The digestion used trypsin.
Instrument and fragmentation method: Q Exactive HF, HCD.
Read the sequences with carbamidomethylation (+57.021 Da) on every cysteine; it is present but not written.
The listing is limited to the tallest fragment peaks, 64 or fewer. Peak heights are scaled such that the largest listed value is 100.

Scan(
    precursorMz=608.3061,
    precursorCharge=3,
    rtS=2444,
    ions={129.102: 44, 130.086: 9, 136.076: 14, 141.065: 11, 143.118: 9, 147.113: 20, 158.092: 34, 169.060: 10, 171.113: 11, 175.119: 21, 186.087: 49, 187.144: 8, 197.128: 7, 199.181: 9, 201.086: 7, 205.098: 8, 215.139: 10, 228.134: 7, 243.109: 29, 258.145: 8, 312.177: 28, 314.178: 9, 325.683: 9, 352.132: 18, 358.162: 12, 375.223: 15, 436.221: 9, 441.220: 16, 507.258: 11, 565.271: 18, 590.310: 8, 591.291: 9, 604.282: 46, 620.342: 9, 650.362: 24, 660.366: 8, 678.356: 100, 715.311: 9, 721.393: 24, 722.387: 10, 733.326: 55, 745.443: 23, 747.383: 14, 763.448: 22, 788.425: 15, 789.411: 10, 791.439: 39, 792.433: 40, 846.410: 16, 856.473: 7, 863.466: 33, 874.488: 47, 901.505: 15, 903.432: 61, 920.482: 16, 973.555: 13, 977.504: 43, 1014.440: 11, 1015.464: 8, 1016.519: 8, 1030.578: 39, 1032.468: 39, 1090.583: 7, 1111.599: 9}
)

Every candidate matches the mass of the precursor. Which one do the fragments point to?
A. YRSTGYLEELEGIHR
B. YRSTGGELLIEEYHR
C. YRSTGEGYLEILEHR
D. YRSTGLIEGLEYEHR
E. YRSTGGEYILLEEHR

Answer: D
Matched b and y ions: 3 for A, 8 for B, 4 for C, 14 for D and 4 for E.

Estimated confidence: firm, 99%
Peak assignments: Y immonium at 136.076, internal-GL-CO at 143.118, y1-NH3 at 158.092, internal-GL at 171.113, y1 at 175.119, y2 at 312.177, y5-H2O²⁺ at 358.162, y3 at 441.220, b5 at 565.271, y4 at 604.282, a6 at 650.362, b6 at 678.356, y5-H2O at 715.311, y5 at 733.326, a7 at 763.448, b7 at 791.439, y6 at 846.410, y7 at 903.432, b8 at 920.482, b9 at 977.504, y8 at 1032.468, b10 at 1090.583
Probable co-eluting peptide: NAGVEGSLIVEK/2 at m/z 608.33, with y1 at 147.113, b2 at 186.087, b3 at 243.109, y3 at 375.223, y7 at 745.443, y8 at 874.488, y9 at 973.555, y10 at 1030.578